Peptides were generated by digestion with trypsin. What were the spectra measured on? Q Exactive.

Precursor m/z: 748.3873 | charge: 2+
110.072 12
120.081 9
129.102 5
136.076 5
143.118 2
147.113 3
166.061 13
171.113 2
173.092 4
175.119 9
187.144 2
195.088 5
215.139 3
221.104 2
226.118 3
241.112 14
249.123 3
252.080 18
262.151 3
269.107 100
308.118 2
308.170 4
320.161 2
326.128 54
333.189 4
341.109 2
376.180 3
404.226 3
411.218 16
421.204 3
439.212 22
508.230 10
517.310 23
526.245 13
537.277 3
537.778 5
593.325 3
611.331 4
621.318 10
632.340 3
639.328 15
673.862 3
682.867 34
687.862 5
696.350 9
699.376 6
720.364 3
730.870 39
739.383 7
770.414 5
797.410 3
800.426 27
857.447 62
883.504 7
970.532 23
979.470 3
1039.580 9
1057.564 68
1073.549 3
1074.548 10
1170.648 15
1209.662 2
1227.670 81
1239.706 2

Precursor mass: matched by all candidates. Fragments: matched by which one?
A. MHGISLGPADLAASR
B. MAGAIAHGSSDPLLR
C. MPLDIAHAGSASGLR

MHGISLGPADLAASR, candidate A. Per candidate, the matched b and y ions number 20 for A, 2 for B and 3 for C.

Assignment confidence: 0.99
Labelled peaks: 269.11 (b2), 1227.67 (y13), 1057.56 (y11), 857.45 (y9), 326.13 (b3), 682.87 (y14++), 800.43 (y8), 970.53 (y10), 517.31 (y5), 439.21 (b4), 411.22 (a4), 1170.65 (y12), 639.33 (b6), 241.11 (a2), 526.25 (b5), 110.07 (immonium H), 621.32 (b6-H2O), 1074.55 (b11-H2O), 508.23 (b5-H2O), 175.12 (y1), 696.35 (b7), 739.38 (precursor-H2O++), 195.09 (HG internal), 537.78 (b11-H2O++), 308.17 (HGI internal), 611.33 (a6), 333.19 (y3), 421.20 (b4-H2O), 404.23 (y4), 262.15 (y2), 632.34 (y6), 226.12 (GPA internal), 673.86 (y14-H2O++), 979.47 (b10), 1209.66 (y13-H2O), 171.11 (GI internal), 308.12 (b3-H2O), 143.12 (GI-CO internal)